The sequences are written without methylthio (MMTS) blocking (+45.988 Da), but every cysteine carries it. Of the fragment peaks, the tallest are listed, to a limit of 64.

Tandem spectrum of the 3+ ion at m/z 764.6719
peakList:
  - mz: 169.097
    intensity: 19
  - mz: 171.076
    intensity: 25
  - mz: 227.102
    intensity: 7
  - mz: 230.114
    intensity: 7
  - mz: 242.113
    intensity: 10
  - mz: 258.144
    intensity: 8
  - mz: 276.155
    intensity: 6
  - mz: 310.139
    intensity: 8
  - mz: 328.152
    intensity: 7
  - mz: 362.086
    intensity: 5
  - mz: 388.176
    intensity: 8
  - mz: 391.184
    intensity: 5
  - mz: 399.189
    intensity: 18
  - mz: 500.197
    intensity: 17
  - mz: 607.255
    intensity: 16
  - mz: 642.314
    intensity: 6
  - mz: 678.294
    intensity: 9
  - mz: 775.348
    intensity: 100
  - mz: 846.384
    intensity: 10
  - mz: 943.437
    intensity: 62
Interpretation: STAPETAIECTQAPAPASEDEK
Estimated probability: 90%
Error: +0.2 ppm
Backbone bonds with an ion: 7 of 21
Source protein: Chromodomain-helicase-DNA-binding protein 4 (CHD4, Q14839)
Residues: 1585-1606
Species: Homo sapiens
Neutral mass: 2290.994 Da
Fragment assignments: 169.10 [internal AP]; 171.08 [b_2-18]; 227.10 [internal PE]; 230.11 [internal TQ]; 242.11 [b_3-18]; 258.14 [y_2-18]; 276.16 [y_2]; 310.14 [internal PET-18]; 328.15 [internal PET]; 388.18 [y_7^2]; 391.18 [y_3]; 399.19 [internal TAPE]; 500.20 [internal PASED]; 607.26 [y_5]; 678.29 [y_6]; 775.35 [y_7]; 846.38 [y_8]; 943.44 [y_9]

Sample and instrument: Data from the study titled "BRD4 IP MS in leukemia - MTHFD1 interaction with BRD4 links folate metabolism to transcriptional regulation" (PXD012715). The sample under study is from Homo sapiens. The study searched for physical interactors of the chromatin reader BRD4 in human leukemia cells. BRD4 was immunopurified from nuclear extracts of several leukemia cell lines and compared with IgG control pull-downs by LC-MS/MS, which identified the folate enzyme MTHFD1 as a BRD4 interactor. Conditions of this sample: material: nuclear extract of leukemia cells; treatment: anti-BRD4 pull-down; extract: BRD4 immunopurification, on-bead digest. The proteins were cleaved with trypsin. How were the spectra acquired? On Q Exactive, using HCD.